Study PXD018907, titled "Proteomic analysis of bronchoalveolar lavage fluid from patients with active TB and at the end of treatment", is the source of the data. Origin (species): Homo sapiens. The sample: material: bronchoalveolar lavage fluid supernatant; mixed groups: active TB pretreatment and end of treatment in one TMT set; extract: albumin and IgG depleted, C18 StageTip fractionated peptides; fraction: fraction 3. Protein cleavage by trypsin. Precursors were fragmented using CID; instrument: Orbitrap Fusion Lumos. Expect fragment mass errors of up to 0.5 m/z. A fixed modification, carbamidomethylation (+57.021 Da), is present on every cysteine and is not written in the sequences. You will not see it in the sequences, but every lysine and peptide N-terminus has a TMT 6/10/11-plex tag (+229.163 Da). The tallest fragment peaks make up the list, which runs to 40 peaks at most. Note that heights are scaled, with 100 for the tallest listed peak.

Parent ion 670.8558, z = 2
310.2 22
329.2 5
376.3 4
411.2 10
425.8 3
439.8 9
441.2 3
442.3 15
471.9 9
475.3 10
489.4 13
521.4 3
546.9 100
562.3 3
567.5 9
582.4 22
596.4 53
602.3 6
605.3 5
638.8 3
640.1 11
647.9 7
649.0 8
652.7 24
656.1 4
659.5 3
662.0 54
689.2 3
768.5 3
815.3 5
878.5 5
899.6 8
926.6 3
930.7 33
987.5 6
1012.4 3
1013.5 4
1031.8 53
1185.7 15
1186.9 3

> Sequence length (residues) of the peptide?
It contains 10 residues.

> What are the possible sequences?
{"VLPEFDTPGH": "99%"}

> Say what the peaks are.
m/z 310.2: y3
m/z 329.2: b1
m/z 411.2: y4
m/z 442.3: b2
m/z 521.4: b3-H2O
m/z 662.0: precursor-H2O++
m/z 815.3: b5
m/z 899.6: y8
m/z 930.7: b6
m/z 1012.4: y9
m/z 1013.5: b7-H2O
m/z 1031.8: b7
m/z 1185.7: b9
m/z 1186.9: b9 13C

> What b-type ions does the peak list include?
b1, b2, b5, b6, b7 and b9.

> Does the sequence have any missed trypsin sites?
Missed sites: 0.

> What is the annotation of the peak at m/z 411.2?
m/z 411.2 = y4; the last 4 residues (TPGH), charge 1+.

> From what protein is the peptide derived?
Beta-hexosaminidase subunit beta (HEXB, P07686), residues 285 to 294.